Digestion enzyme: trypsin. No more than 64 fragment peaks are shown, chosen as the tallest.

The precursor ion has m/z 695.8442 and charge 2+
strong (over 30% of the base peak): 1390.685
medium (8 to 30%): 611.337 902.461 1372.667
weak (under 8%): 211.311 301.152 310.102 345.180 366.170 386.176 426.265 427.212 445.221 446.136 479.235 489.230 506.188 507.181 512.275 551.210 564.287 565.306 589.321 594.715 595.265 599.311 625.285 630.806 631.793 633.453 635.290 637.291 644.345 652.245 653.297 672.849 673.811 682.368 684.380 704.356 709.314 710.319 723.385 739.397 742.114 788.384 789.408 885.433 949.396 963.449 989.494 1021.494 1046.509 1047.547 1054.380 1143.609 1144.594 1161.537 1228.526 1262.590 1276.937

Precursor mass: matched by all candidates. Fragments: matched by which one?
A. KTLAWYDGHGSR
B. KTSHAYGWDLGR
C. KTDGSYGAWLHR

It's C: KTDGSYGAWLHR. Ion types: b and y; matched: 3 for A, 3 for B and 12 for C.

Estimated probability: 99%
Interpreted peaks: 611.337 -> y4, 682.368 -> y5, 739.397 -> y6, 902.461 -> y7, 989.494 -> y8, 1046.509 -> y9, 1161.537 -> y10, 1262.590 -> y11, 631.793 -> y11(2+), 345.180 -> b3, 489.230 -> b5, 709.314 -> b7, 885.433 -> y7-NH3, 949.396 -> b9-NH3, 1390.685 -> parent